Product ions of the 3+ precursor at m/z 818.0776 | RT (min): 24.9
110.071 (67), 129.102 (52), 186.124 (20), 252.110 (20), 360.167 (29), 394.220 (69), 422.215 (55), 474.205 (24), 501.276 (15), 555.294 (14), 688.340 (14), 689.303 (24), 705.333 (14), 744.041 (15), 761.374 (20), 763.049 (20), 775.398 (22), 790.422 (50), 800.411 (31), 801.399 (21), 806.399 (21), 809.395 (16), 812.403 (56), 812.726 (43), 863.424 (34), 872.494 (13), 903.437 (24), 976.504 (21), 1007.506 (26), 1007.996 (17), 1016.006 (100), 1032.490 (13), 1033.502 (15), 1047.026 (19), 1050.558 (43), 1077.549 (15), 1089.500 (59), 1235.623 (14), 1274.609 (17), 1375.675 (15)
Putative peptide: GINHPVMNITTGKGEITSQNHGF [secure]
Error: +5.9 ppm; Bond coverage: 13 of 22; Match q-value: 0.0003; Taxon: Cellulophaga lytica; Neutral mass: 2451.211 Da; Cleavage: one end was not made by the enzyme
Identified fragments: 360.167: y3 | 474.205: y4 | 689.303: y6 | 903.437: y8 | 1032.490: y9 | 1089.500: y10 | 1274.609: y12 | 1375.675: y13 | 688.340: y13(2+) | 1016.006: y19(2+) | 761.374: y21(3+) | 422.215: b4 | 863.424: b8 | 976.504: b9 | 1077.549: b10 | 1235.623: b12 | 775.398: b15(2+) | 1047.026: b20(2+) | 1007.506: y19-NH3(2+) | 394.220: a4 | 812.403: prec-NH3(3+) | 186.124: int GK | 252.110: int NH | 555.294: int PVMNI | 110.071: immonium H

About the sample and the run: The study's record names Cellulophaga lytica and Pseudosulfitobacter pseudonitzschiae. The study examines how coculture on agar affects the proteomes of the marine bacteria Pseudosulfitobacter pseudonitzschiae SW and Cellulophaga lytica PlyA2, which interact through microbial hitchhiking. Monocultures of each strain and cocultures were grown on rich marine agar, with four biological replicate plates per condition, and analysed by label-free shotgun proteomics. Sample details: material: cells from agar colonies; medium: RMAR agar (1.2% agar). Digestion: trypsin. Acquisition details: instrument Orbitrap Exploris 480, fragmentation HCD.